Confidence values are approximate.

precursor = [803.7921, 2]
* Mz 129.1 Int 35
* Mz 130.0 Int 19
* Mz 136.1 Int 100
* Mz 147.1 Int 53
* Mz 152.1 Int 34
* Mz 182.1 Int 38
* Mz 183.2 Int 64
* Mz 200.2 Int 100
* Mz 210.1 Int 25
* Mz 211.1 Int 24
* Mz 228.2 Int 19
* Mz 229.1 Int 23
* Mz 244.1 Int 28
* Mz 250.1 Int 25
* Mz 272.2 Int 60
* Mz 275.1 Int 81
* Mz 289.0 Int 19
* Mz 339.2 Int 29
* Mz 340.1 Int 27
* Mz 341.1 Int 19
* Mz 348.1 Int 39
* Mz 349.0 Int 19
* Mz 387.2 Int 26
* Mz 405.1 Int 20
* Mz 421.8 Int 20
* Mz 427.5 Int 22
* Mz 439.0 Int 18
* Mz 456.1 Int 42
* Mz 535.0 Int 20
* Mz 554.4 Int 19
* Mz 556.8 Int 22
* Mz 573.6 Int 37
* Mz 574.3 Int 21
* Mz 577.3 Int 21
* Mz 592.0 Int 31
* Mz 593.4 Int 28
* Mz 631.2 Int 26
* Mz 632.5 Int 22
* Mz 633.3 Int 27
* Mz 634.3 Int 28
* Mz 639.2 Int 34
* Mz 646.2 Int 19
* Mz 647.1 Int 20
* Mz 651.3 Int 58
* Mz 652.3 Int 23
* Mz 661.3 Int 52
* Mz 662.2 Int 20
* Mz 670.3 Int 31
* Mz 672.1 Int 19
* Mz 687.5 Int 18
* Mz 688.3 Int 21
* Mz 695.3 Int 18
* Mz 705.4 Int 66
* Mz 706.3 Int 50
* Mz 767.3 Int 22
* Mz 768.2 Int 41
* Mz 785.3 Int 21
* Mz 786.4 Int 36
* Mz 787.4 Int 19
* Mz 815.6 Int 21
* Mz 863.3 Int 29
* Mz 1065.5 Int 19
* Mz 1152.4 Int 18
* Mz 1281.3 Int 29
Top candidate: QVESSDSDSDS(ph)DGAK
Conf.: 0.75
Alternative assignments: QVESSDSDS(ph)DSDGAK (0.20)
From protein: Intron Large complex component GCFC2 (Gcfc2, Q8BKT3); Observed mass: 1605.570 Da
Fragment ions, taking the likeliest candidate:
* Mz 129.1 Int 35 [y(1)-H2O]
* Mz 130.0 Int 19 [unassigned]
* Mz 136.1 Int 100 [unassigned]
* Mz 147.1 Int 53 [y(1)]
* Mz 152.1 Int 34 [unassigned]
* Mz 182.1 Int 38 [unassigned]
* Mz 183.2 Int 64 [unassigned]
* Mz 200.2 Int 100 [a(2)]
* Mz 210.1 Int 25 [b(2)-H2O]
* Mz 211.1 Int 24 [unassigned]
* Mz 228.2 Int 19 [b(2)]
* Mz 229.1 Int 23 [unassigned]
* Mz 244.1 Int 28 [unassigned]
* Mz 250.1 Int 25 [unassigned]
* Mz 272.2 Int 60 [unassigned]
* Mz 275.1 Int 81 [y(3)]
* Mz 289.0 Int 19 [unassigned]
* Mz 339.2 Int 29 [b(3)-H2O]
* Mz 340.1 Int 27 [unassigned]
* Mz 341.1 Int 19 [unassigned]
* Mz 348.1 Int 39 [unassigned]
* Mz 349.0 Int 19 [unassigned]
* Mz 387.2 Int 26 [unassigned]
* Mz 405.1 Int 20 [unassigned]
* Mz 421.8 Int 20 [unassigned]
* Mz 427.5 Int 22 [unassigned]
* Mz 439.0 Int 18 [unassigned]
* Mz 456.1 Int 42 [unassigned]
* Mz 535.0 Int 20 [unassigned]
* Mz 554.4 Int 19 [unassigned]
* Mz 556.8 Int 22 [unassigned]
* Mz 573.6 Int 37 [unassigned]
* Mz 574.3 Int 21 [y(6)-H3PO4]
* Mz 577.3 Int 21 [unassigned]
* Mz 592.0 Int 31 [unassigned]
* Mz 593.4 Int 28 [unassigned]
* Mz 631.2 Int 26 [unassigned]
* Mz 632.5 Int 22 [unassigned]
* Mz 633.3 Int 27 [unassigned]
* Mz 634.3 Int 28 [unassigned]
* Mz 639.2 Int 34 [unassigned]
* Mz 646.2 Int 19 [b(6)]
* Mz 647.1 Int 20 [unassigned]
* Mz 651.3 Int 58 [unassigned]
* Mz 652.3 Int 23 [unassigned]
* Mz 661.3 Int 52 [y(7)-H3PO4]
* Mz 662.2 Int 20 [y(7)-H3PO4 13C]
* Mz 670.3 Int 31 [unassigned]
* Mz 672.1 Int 19 [y(6)]
* Mz 687.5 Int 18 [unassigned]
* Mz 688.3 Int 21 [unassigned]
* Mz 695.3 Int 18 [unassigned]
* Mz 705.4 Int 66 [unassigned]
* Mz 706.3 Int 50 [unassigned]
* Mz 767.3 Int 22 [unassigned]
* Mz 768.2 Int 41 [unassigned]
* Mz 785.3 Int 21 [unassigned]
* Mz 786.4 Int 36 [unassigned]
* Mz 787.4 Int 19 [unassigned]
* Mz 815.6 Int 21 [unassigned]
* Mz 863.3 Int 29 [y(9)-H3PO4]
* Mz 1065.5 Int 19 [y(11)-H3PO4]
* Mz 1152.4 Int 18 [y(12)-H3PO4]
* Mz 1281.3 Int 29 [y(13)-H3PO4]

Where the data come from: Sample organism: Mus musculus. Note that the instrument was Orbitrap Fusion Lumos. Fragment tolerance: 0.5 m/z.